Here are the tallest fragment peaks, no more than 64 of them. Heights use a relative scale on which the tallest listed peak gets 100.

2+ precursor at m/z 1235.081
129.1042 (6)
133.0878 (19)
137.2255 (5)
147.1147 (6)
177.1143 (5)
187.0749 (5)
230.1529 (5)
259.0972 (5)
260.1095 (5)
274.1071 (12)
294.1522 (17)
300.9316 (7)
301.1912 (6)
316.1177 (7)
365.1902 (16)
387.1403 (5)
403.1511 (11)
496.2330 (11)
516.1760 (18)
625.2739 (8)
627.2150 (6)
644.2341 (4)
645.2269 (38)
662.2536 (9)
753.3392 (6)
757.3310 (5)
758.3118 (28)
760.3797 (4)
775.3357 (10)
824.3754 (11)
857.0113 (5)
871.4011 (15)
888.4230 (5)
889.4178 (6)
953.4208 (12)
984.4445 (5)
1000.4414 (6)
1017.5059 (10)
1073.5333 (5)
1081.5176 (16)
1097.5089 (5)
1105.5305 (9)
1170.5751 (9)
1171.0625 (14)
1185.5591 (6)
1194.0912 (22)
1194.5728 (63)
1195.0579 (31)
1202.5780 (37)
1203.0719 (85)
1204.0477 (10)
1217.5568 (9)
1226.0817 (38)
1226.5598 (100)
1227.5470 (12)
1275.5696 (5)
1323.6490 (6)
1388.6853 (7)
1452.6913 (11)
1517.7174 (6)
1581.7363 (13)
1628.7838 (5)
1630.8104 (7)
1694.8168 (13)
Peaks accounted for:
y1 147.11
y2 294.15
y3 365.19
y4 496.23
y5 625.27
y6 753.34
y7 824.38
y8 953.42
y9 1081.52
y11 1323.65
y12 1452.69
y13 1581.74
y14 1694.82
y19 2+ 1105.53
b2 260.11
b6 662.25
b7 775.34
b8 888.42
b11 1275.57
y1-H2O 129.10
y2-CH4SO 230.15
y3-CH4SO 301.19
y7-CH4SO 760.38
y8-CH4SO 889.42
y12-CH4SO 1388.69
y19-CH4SO 2+ 1073.53
b4-NH3 387.14
b6-NH3 645.23
b7-H2O 757.33
b7-NH3 758.31
b8-NH3 871.40
b9-NH3 1000.44
parent-H2O 2+ 1226.08
parent-NH3 2+ 1226.56
int. GE 187.07
int. EE 259.10
int. SGE 274.11
int. GEE 316.12
int. SGEE 403.15
Putative peptide: QMSGEEILEEEIKEAQEMAM(+15.99)K 0.99
PTMs: oxidation on M20
Elemental formula: C101H169N25O40S3
Calculated mass: 2468.1121 Da
Intensity explained: 55%
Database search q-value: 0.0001
Neutral mass: 2468.147 Da

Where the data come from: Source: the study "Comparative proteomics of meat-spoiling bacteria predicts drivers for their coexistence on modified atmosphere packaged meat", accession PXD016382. Recorded for this sample: material: bacterial cells; medium: meat simulation medium; time: exponential growth phase. Protein digestion was performed with trypsin. Which instrument and fragmentation? Q Exactive HF-X and HCD.